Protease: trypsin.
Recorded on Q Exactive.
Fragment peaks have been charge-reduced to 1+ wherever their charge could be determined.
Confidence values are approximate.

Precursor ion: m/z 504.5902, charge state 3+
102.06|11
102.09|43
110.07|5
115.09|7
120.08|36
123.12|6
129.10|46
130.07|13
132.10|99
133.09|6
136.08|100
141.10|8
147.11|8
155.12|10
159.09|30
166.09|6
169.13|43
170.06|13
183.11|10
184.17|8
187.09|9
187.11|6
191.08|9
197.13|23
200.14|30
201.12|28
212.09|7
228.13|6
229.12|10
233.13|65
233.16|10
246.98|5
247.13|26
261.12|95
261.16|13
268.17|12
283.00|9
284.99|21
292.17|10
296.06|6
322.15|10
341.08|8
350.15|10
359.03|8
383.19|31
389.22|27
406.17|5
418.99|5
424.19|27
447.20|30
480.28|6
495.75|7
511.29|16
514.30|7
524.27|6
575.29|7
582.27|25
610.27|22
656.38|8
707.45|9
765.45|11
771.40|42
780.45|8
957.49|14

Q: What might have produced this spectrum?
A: YPYWPYKPVADL (confidence 99%)

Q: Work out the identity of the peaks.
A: 132.10 = y1; 136.08 = immonium Y; 159.09 = immonium W; 229.12 = y2-H2O; 233.13 = a2; 247.13 = y2; 261.12 = b2; 268.17 = int PVA; 383.19 = int PVAD; 389.22 = int PYK; 406.17 = b3-H2O; 424.19 = b3; 447.20 = int PYW; 582.27 = a4; 610.27 = b4; 656.38 = int PYKPVA

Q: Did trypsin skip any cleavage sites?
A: Missed sites: 0.